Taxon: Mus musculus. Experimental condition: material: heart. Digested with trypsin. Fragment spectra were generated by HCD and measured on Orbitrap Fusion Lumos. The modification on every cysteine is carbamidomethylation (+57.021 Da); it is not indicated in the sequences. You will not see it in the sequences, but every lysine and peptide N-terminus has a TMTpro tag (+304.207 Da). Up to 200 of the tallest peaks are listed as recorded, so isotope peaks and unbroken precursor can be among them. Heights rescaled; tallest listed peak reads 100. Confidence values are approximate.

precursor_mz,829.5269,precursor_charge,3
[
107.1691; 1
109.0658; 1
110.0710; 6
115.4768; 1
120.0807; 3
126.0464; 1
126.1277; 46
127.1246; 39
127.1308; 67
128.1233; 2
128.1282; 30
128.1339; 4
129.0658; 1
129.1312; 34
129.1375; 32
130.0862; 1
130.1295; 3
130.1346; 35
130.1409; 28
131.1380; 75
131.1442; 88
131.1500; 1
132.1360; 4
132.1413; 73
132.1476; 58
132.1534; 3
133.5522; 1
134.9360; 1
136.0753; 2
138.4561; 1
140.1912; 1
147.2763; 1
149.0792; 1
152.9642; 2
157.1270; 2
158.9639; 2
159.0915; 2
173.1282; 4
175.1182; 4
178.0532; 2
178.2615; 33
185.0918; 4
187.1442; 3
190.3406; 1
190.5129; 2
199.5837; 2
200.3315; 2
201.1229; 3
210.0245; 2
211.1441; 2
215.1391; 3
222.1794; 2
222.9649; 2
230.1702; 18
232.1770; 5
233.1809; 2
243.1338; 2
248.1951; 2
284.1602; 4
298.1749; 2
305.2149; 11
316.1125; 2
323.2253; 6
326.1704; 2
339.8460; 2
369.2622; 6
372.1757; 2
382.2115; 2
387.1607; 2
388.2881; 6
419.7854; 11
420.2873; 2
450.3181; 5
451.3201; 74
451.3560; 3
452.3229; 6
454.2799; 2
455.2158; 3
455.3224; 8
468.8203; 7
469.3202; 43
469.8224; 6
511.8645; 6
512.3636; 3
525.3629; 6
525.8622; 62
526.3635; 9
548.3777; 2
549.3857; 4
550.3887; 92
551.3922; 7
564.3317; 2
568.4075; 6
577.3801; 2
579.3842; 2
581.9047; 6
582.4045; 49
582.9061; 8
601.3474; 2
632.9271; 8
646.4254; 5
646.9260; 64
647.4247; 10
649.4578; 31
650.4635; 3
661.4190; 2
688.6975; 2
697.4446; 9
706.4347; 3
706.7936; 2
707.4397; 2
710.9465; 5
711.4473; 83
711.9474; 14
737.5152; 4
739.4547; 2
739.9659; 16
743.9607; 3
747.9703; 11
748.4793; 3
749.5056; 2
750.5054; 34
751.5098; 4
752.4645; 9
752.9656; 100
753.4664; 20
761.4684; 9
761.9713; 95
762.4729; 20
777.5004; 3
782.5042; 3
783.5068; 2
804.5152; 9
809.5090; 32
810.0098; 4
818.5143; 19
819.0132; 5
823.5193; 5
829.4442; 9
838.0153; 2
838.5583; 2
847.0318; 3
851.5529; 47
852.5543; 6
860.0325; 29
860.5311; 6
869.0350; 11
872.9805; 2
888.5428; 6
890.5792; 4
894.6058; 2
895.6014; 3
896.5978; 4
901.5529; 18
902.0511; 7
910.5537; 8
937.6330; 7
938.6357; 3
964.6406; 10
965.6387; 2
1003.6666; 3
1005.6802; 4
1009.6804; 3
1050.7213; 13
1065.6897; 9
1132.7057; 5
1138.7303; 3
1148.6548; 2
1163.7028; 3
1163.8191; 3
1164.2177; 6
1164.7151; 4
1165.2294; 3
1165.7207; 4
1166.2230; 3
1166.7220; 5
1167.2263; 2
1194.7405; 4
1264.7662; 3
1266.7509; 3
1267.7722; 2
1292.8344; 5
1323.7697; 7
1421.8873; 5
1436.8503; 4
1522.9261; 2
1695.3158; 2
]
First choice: KTVIIEETITTVVK
Certainty: 0.99
Competing matches: none found
Elemental formula: C95[13C]21H203N19[15N]6O32 | Monoisotopic mass: 2485.5553 Da | Mass error: +1.4 ppm | Matched intensity: 79% | Backbone bonds with an ion: 13 of 13 | Observed mass: 2485.559 Da | Residues whose order the peaks leave open: none
Assigned peaks: reporter ion = 126.1277; reporter ion = 127.1246; reporter ion = 127.1308; reporter ion = 128.1233; reporter ion = 128.1282; reporter ion = 128.1339; reporter ion = 129.1312; reporter ion = 129.1375; reporter ion = 130.1295; reporter ion = 130.1346; reporter ion = 130.1409; reporter ion = 131.1380; reporter ion = 131.1442; reporter ion = 131.1500; reporter ion = 132.1360; reporter ion = 132.1413; reporter ion = 132.1476; reporter ion = 132.1534; int. TV-CO = 173.1282; int. TI-CO = 187.1442; int. TV = 201.1229; int. TI = 215.1391; int. IE = 243.1338; intact tag = 305.2149; b1++ = 369.2622; int. IEE = 372.1757; b2++ = 419.7854; b2++ 13C = 420.2873; y1+ = 451.3201; y1+ 13C = 452.3229; b3++ = 469.3202; b3++ 13C = 469.8224; b4++ = 525.8622; b4++ 13C = 526.3635; y2+ = 550.3887; y2+ 13C = 551.3922; b5++ = 582.4045; b5++ 13C = 582.9061; b6++ = 646.9260; b6++ 13C = 647.4247; y3+ = 649.4578; y3+ 13C = 650.4635; b7++ = 711.4473; b7++ 13C = 711.9474; b1+ = 737.5152; y4+ = 750.5054; y4+ 13C = 751.5098; b8-H2O++ = 752.9656; b8-H2O++ 13C = 753.4664; b8++ = 761.9713; b8++ 13C = 762.4729; b9-H2O++ = 809.5090; b9-H2O++ 13C = 810.0098; b9++ = 818.5143; b9++ 13C = 819.0132; precursor-H2O+++ = 823.5193; b2+ = 838.5583; y5+ = 851.5529; y5+ 13C = 852.5543; b10-H2O++ = 860.0325; b10-H2O++ 13C = 860.5311; b10++ = 869.0350; b11-H2O++ = 910.5537; b3+ = 937.6330; b3+ 13C = 938.6357; y6+ = 964.6406; y6+ 13C = 965.6387; b4+ = 1050.7213; y7+ = 1065.6897; b6+ = 1292.8344; y9+ = 1323.7697; b7+ = 1421.8873; y10+ = 1436.8503; b8+ = 1522.9261